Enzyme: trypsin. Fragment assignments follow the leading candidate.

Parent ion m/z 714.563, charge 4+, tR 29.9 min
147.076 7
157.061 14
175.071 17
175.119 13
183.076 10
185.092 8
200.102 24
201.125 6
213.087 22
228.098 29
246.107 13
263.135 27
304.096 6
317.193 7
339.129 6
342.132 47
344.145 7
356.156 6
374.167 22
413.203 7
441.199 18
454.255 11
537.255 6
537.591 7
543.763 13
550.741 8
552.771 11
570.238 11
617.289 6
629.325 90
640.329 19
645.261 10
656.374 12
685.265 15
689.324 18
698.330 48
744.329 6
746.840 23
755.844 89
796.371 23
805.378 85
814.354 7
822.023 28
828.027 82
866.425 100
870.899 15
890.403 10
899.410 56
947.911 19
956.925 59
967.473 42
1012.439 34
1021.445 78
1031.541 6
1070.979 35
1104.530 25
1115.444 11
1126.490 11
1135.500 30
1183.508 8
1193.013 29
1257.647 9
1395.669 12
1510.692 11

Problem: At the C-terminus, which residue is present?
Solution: Arginine, written R.

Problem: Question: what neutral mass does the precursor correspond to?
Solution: 2854.223 Da, which is the difference m/z − 1.00728 multiplied by 4.

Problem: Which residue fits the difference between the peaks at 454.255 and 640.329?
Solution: The gap is 186.074, which matches tryptophan (W), residue mass 186.079.

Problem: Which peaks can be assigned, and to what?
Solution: 175.119 y1; 317.193 y3; 454.255 y4; 640.329 y5; 866.425 y7; 967.473 y8; 1104.530 y9; 552.771 y9^2; 698.330 y12^2; 1510.692 y13; 755.844 y13^2; 805.378 y14^2; 537.255 y14^3; 870.899 y15^2; 899.410 y16^2; 956.925 y17^2; 1021.445 y18^2; 1070.979 y19^2; 1135.500 y20^2; 1193.013 y21^2; 828.027 y22^3; 175.071 b2; 246.107 b3; 374.167 b4; 814.354 b8; 1115.444 b11; 543.763 y9-H2O^2; 689.324 y12-H2O^2; 746.840 y13-H2O^2; 796.371 y14-H2O^2; 890.403 y16-H2O^2; 947.911 y17-H2O^2; 1012.439 y18-H2O^2; 1126.490 y20-H2O^2; 157.061 b2-H2O; 228.098 b3-H2O; 356.156 b4-H2O; 147.076 a2; 185.092 int PD-CO; 200.102 int AQ; 213.087 int PD; 304.096 int DGM; 342.132 int PDE; 344.145 int DEV; 441.199 int PDEV; 570.238 int PDEVE; 685.265 int PDEVED; 537.591 y14^3 M+1

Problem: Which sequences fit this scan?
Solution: SSAQPDEVEDGMVDGSFHTPEWHAAR - 99%